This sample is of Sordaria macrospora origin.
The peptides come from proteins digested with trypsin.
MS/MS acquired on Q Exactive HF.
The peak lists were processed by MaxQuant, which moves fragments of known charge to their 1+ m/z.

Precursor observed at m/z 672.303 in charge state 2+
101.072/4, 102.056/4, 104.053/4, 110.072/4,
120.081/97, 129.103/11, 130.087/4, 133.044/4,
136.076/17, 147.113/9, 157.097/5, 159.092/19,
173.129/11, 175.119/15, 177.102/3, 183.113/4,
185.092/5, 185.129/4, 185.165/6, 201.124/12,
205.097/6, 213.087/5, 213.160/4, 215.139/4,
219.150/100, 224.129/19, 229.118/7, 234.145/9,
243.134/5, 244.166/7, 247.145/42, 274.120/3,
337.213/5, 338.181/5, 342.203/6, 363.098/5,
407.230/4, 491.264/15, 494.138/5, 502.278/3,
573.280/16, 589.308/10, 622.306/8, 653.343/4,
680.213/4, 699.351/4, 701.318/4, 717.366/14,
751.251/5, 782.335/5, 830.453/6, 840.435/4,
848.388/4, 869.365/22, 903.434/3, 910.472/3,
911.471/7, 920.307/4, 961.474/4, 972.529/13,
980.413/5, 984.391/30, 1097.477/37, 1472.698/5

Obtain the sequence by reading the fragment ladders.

The precursor ion at m/z 672.303 carries charge 2+, so its neutral mass is 1342.591 Da.

y ladder from the C-terminus, baseline water + proton = 19.018:
y1 147.113: +128.095 = K
y2 234.145: +87.032 = S
y4 491.264: +257.119 = possibly A + W, or E + K, or E + Q (order not shown)
y5 622.306: +131.042 = M
y6 782.335: +160.029 = C(+57.02)
y7 869.365: +87.030 = S
y8 984.391: +115.026 = D
y9 1097.477: +113.086 = L/I
Remainder from the last y ion to MH+: 246.12 = possibly F + V, or M(+15.99) + V (order not shown)

So far the sequence reads [246.12]LDSC(+57.02)M[257.119]SK, with masses in place of the unread parts. Mass does not tell L from I, so L stands for either.

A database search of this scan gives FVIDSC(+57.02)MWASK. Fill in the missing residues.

- FV: calculated 246.137, observed 246.12
- WA: calculated 257.116, observed 257.119
The peptide's calculated mass is 1342.605 Da.

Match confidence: fairly high
Fragment assignments: a2 = 219.15; imm F = 120.08; b2 = 247.15; y9 = 1097.48; y8 = 984.39; y7 = 869.37; imm W = 159.09; y4 = 491.26; int ID-CO = 201.12; y1-H2O = 129.10; y2 = 234.15; y1 = 147.11; y5 = 622.31; int ID = 229.12; int VI-CO = 185.17; int DSC(+57.02) = 363.10; int DSC(+57.02)M = 494.14; y6 = 782.34; y1-NH3 = 130.09; imm C(cam) = 133.04; int VI = 213.16; imm M = 104.05